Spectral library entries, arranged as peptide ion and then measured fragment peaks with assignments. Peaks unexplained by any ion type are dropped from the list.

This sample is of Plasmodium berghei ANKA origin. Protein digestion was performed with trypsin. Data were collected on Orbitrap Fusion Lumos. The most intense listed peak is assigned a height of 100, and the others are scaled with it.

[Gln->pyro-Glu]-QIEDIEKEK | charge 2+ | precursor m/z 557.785
129.1025 -> I=42 (y1-H2O)
130.0862 -> I=19 (y1-NH3)
147.1133 -> I=34 (y1)
197.1291 -> I=100 (a2)
201.1240 -> I=19 (int(DI-CO))
225.1241 -> I=44 (b2)
229.1181 -> I=17 (int(DI))
245.0778 -> I=38 (int(ED))
258.1454 -> I=27 (y2-H2O)
276.1567 -> I=22 (y2)
404.2515 -> I=35 (y3)
436.7248 -> I=33 (y7-H2O 2+)
445.7287 -> I=38 (y7 2+)
469.1949 -> I=62 (b4)
533.2955 -> I=45 (y4)
646.3782 -> I=51 (y5)
761.4071 -> I=56 (y6)
872.4427 -> I=16 (y7-H2O)
890.4493 -> I=28 (y7)
968.4619 -> I=25 (b8)
Reliability: very strong

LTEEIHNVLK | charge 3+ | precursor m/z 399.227
110.0714 -> I=57 (imm(H))
129.1024 -> I=75 (y1-H2O)
130.0864 -> I=76 (y1-NH3)
147.1131 -> I=100 (y1)
187.1446 -> I=49 (a2)
197.1288 -> I=13 (b2-H2O)
215.1396 -> I=28 (b2)
242.1871 -> I=8 (y2-H2O)
260.1976 -> I=36 (y2)
305.6882 -> I=32 (y5 2+)
326.1719 -> I=6 (b3-H2O)
342.1314 -> I=9 (int(TEE-H2O))
351.1792 -> I=39 (int(HNV))
359.2673 -> I=10 (y3)
360.1414 -> I=39 (int(TEE))
362.1842 -> I=7 (b6 2+)
362.2288 -> I=6 (y6 2+)
365.1942 -> I=19 (int(IHN))
380.1941 -> I=15 (int(EIH))
417.7468 -> I=22 (y7-H2O 2+)
456.2831 -> I=6 (y4-NH3)
464.2632 -> I=38 (int(IHNV))
473.3100 -> I=45 (y4)
482.2692 -> I=41 (y8-H2O 2+)
491.2730 -> I=7 (y8 2+)
494.2381 -> I=30 (int(EIHN))
509.2376 -> I=7 (int(EEIH))
532.7932 -> I=8 (y9-H2O 2+)
610.3693 -> I=80 (y5)
723.4543 -> I=33 (y6)
834.4901 -> I=10 (y7-H2O)
852.4960 -> I=53 (y7)
936.4796 -> I=8 (b8)
981.5361 -> I=9 (y8)
Reliability: very strong